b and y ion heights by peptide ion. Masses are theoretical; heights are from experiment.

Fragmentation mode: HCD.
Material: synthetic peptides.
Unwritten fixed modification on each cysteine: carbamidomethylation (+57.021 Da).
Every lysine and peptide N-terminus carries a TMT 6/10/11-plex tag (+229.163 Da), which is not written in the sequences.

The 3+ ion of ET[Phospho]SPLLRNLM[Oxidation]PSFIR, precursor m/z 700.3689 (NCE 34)
175.12 83 y1
288.20 3 y2
310.18 6 y5²⁺
359.21 26 b1
435.27 5 y3
522.30 4 y4
540.23 37 b2
553.79 15 b7²⁺
575.31 8 y9²⁺
610.82 12 b8²⁺
619.36 46 y5
627.26 8 b3
631.86 7 y10²⁺
736.92 29 y12²⁺
740.88 15 b10²⁺
766.39 7 y6
780.44 100 y13²⁺
837.40 10 b5
879.48 5 y7
906.45 6 b13²⁺
950.48 5 b6
962.99 6 b14²⁺
993.52 8 y8

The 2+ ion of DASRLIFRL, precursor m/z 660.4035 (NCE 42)
132.10 6 y1
288.20 17 y2
330.19 33 b4²⁺
345.20 90 b1
386.73 12 b5²⁺
409.27 4 y6²⁺
416.23 31 b2
435.27 27 y3
443.27 15 b6²⁺
452.79 4 y7²⁺
488.31 85 y8²⁺
503.27 15 b3
516.81 27 b7²⁺
548.36 46 y4
594.86 100 b8²⁺
659.37 15 b4
772.45 6 b5
885.54 8 b6
975.61 8 y8

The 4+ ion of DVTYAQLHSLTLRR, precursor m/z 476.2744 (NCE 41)
175.12 56 y1
294.85 11 y7³⁺
329.72 3 y5²⁺
331.22 2 y2
345.20 66 b1
373.24 23 y6²⁺
441.77 45 y7²⁺
444.27 66 b2
498.31 25 y8²⁺
545.31 100 b3
562.34 16 y9²⁺
597.86 22 y10²⁺
658.44 4 y5
679.39 5 y11²⁺
708.38 32 b4
745.47 9 y6
779.41 13 b5
882.53 2 y7
907.47 4 b6

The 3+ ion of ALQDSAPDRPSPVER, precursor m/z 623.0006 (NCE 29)
175.12 12 y1
420.74 25 y7²⁺
592.32 12 b9²⁺
605.81 100 y11²⁺
657.38 38 b4
684.37 12 y6
782.42 6 b13²⁺
815.45 6 b6
846.94 31 b14²⁺
1027.53 6 b8

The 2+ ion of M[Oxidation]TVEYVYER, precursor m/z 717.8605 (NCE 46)
175.12 100 y1
304.16 11 y2
377.21 4 b1
467.22 13 y3
478.25 4 b2
566.29 8 y4
577.32 4 b3
706.36 13 b4
729.36 29 y5
858.40 5 y6
869.43 4 b5
957.47 48 y7
1058.52 11 y8

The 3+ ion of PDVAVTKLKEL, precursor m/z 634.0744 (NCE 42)
132.10 2 y1
327.22 1 b1
442.25 100 b2
541.32 22 b3
544.88 4 y5²⁺
585.37 13 b7²⁺
595.40 10 y6²⁺
612.36 33 b4
618.40 25 y3
641.91 8 b8²⁺
644.93 8 y7²⁺
680.45 16 y8²⁺
711.42 16 b5
729.99 24 y9²⁺
731.49 18 y4
787.50 5 y10²⁺
812.47 7 b6
1088.74 4 y5
1189.79 9 y6
1288.86 4 y7
1359.90 5 y8

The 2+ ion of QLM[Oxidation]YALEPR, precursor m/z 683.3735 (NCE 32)
175.12 12 y1
272.17 100 y2
358.23 19 b1
401.21 1 y3
471.31 13 b2
514.30 1 y4
585.34 3 y5
618.35 5 b3
748.40 5 y6
781.41 5 b4
852.45 8 b5
895.43 2 y7
965.53 7 b6
1008.52 2 y8
1094.58 18 b7
1191.63 4 b8

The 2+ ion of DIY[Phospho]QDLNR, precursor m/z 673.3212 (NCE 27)
175.12 26 y1
289.16 12 y2
345.20 25 b1
402.25 100 y3
458.28 10 b2
517.27 2 y4
701.31 7 b3
829.37 4 b4
888.36 7 y6
944.40 75 b5
1001.45 15 y7
1057.48 14 b6
1171.52 18 b7

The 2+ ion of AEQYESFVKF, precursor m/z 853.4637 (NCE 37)
301.21 55 b1
430.25 80 b2
523.34 100 y2
558.31 95 b3
622.41 46 y3
721.37 54 b4
769.48 35 y4
770.92 72 b9²⁺
850.41 100 b5
856.51 72 y5
937.45 91 b6
985.56 37 y6
1084.51 88 b7
1148.62 35 y7
1183.58 73 b8
1276.68 24 y8
1405.72 28 y9

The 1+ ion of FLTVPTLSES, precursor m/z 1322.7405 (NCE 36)
377.24 42 b1
490.32 52 b2
591.37 100 b3
633.31 4 y6
690.44 25 b4
888.54 3 b6